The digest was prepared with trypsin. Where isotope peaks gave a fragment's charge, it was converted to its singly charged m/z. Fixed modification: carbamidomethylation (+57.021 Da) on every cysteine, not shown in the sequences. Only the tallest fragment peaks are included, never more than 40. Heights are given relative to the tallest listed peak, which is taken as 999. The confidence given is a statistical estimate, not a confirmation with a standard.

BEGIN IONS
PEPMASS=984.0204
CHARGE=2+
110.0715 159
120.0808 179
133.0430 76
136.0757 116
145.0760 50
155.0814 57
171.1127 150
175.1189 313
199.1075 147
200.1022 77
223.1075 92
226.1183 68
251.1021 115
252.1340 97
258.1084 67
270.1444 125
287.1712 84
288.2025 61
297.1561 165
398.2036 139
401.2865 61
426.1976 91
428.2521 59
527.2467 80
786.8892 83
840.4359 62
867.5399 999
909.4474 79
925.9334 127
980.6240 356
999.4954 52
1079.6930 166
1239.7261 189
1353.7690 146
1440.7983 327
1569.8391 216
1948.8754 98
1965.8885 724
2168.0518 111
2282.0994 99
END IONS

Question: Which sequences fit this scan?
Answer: TPAQESNCVLPQQLLIR
Probability correct: 0.99

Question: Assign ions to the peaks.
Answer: y1 +R (175.1189); y2 +I (288.2025); y3 +L (401.2865); y7 (867.5399); y8 +L (980.6240); y9 +V (1079.6930); y10 +C (1239.7261); y11 +N (1353.7690); y12 +S (1440.7983); y13 +E (1569.8391); b2 +TP (199.1075); b3 +A (270.1444); b4 +Q (398.2036); b5 +E (527.2467); b3-H2O (252.1340); a2 (171.1127); AQ internal (200.1022); PQ internal (226.1183); QE internal (258.1084); PAQ internal (297.1561); PAQE internal (426.1976); Imm-C(cam) (133.0430)

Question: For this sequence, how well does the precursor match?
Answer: With a calculated m/z of 984.0226, the error comes to -2.2 ppm.